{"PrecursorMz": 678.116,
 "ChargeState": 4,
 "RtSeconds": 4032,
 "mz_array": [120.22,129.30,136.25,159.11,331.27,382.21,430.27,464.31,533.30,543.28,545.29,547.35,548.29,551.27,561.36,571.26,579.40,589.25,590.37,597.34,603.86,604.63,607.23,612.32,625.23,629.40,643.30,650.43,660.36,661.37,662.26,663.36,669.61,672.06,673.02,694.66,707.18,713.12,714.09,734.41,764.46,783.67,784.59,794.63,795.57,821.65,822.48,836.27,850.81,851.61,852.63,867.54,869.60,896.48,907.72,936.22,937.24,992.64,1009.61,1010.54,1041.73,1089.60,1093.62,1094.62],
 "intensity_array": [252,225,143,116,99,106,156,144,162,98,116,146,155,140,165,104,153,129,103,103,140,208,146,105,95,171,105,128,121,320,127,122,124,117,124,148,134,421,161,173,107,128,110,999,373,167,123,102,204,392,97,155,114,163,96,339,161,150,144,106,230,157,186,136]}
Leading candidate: SAGWNIPIGLLYCDLPEPRKPLEK [0.99]
Elemental formula: C125H197N31O34S; Monoisotopic mass: 2708.4360 Da; Share of listed intensity explained: 38%; Backbone bonds with an ion: 9 of 23; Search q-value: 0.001; Residues whose order the peaks leave open: S1-I6, P7-I8, D14-L15, P16-E17, P18-K24
Assignments: y13++ 794.63; y12++ 713.12; y16++ 936.22; y11++ 661.37; y9 1093.62; b6 629.40; b9 896.48; y7 867.54; y17++ or b10-NH3 992.64; y18+++ or b13++ 694.66; y9++ 547.35; b10 1009.61; Y immonium 136.25; y9 iso1 1094.62; b10 iso1 1010.54; b6-NH3 612.32; b12++ 643.30; y5-NH3 597.34; y15++ 907.72

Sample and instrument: The origin of the sample is Homo sapiens. Sample conditions: material: cerebrospinal fluid. Proteolysis: trypsin. Mass spectrometer: Orbitrap Fusion Lumos. Fragmentation method: HCD. Fragment masses are of low resolution, good to about 0.5 m/z.